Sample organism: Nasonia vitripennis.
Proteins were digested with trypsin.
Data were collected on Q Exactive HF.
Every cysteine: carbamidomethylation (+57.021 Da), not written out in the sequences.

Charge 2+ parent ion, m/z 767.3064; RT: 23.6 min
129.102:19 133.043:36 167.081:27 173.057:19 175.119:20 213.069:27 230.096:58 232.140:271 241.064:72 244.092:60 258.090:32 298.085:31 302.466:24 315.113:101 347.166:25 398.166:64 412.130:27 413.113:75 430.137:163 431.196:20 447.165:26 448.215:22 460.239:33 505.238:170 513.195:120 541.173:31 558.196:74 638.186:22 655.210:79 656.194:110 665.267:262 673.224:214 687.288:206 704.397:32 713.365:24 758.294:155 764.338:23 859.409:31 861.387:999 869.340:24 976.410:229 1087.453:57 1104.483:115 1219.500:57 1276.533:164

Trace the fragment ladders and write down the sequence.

Neutral mass 1532.598 Da (precursor m/z 767.3064, 2+).

The y series is read from the C-terminus and starts from water plus a proton (19.018):
y1 175.119: +156.101 = R
y2 232.140: +57.021 = G
y3 347.166: +115.026 = D
y4 448.215: +101.049 = T
y5 505.238: +57.023 = G
y6 665.267: +160.029 = C(+57.02)
y7 764.338: +99.071 = V
y8 861.387: +97.049 = P
y9 976.410: +115.023 = D
y10 1104.483: +128.073 = Q
y11 1219.500: +115.017 = D
y12 1276.533: +57.033 = G
What is left from the last y ion to MH+: 257.07 = perhaps C(+57.02) + P (order unknown)

The b-ion series, read from the N-terminus, with a start of 1.007 (one proton):
b2 258.090: +257.083 = perhaps C(+57.02) + P, or E + Q (order unknown)
b3 315.113: +57.023 = G
b4 430.137: +115.024 = D
b5 558.196: +128.059 = Q
b6 673.224: +115.028 = D
b8 869.340: +196.116 = perhaps P + V (order unknown)

These singly charged ions give only part of the sequence: (257.083 Da)GDQDPVCGTDGR.

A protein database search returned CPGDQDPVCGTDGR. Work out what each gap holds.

257.083 = C(+57.02)P (calculated 257.083)
Its calculated mass is 1532.598 Da, and the precursor gives 1532.598.

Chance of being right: 0.99
Assignments: y1 at 175.119, y2 at 232.140, y3 at 347.166, y4 at 448.215, y5 at 505.238, y6 at 665.267, y7 at 764.338, y8 at 861.387, y8²⁺ at 431.196, y9 at 976.410, y10 at 1104.483, y11 at 1219.500, y12 at 1276.533, y13²⁺ at 687.288, b2 at 258.090, b3 at 315.113, b4 at 430.137, b5 at 558.196, b6 at 673.224, b8 at 869.340, y10-NH3 at 1087.453, b4-H2O at 412.130, b5-NH3 at 541.173, b6-H2O at 655.210, b6-NH3 at 656.194, a1 at 133.043, a2 at 230.096, parent-H2O²⁺ at 758.294, int. GD at 173.057, int. DQ at 244.092, int. PGDQ at 398.166, int. PGDQD at 513.195